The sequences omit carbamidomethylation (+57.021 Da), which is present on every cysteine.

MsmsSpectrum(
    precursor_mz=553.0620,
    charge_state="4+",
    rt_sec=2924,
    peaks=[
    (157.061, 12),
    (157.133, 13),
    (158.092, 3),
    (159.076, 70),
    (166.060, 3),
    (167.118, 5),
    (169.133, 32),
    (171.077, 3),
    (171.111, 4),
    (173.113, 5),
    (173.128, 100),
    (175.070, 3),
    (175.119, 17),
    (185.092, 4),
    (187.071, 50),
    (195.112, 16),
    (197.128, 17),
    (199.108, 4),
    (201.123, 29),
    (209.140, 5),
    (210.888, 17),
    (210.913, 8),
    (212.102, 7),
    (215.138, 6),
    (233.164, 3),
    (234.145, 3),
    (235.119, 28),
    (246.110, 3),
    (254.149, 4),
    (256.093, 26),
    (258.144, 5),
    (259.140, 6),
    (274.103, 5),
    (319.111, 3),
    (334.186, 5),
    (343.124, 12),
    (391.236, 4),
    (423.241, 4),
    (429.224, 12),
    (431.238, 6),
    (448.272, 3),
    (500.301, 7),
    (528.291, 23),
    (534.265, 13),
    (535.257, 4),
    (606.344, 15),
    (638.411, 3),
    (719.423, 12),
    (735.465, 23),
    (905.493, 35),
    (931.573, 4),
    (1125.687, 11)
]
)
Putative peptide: DASSPVPPPHVPPPVPPLRPR (90%)
Modifications: none | Elemental formula: C102H161N29O26 | Theoretical neutral mass: 2208.2168 Da | Precursor mass error: +1.0 ppm | Matched intensity: 39% | Protein match: Sorbin and SH3 domain-containing protein 2 (SORBS2, O94875) | Residues: 163-183 | Measured neutral mass: 2208.219 Da | Stretches of unproven order: D1-A2, S4-V11, P14-V15, P17-P20
Fragment annotation:
159.076	a2
187.071	b2
256.093	b3-H2O
735.465	y6
528.291	int. PPPHV
175.119	y1
343.124	b4-H2O
429.224	int. PPPH
1125.687	y10
431.238	int. PPHV
334.186	int. PHV
274.103	b3
391.236	int. PVPP
931.573	y8
246.110	a3
638.411	y5
158.092	y1-NH3

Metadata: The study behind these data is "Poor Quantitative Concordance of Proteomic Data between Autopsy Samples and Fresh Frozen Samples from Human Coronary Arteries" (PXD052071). The biological material was derived from Homo sapiens. Sample conditions: material: left anterior descending coronary artery, distal segment. Enzyme: trypsin. Instrument = Q Exactive HF; fragmentation = HCD.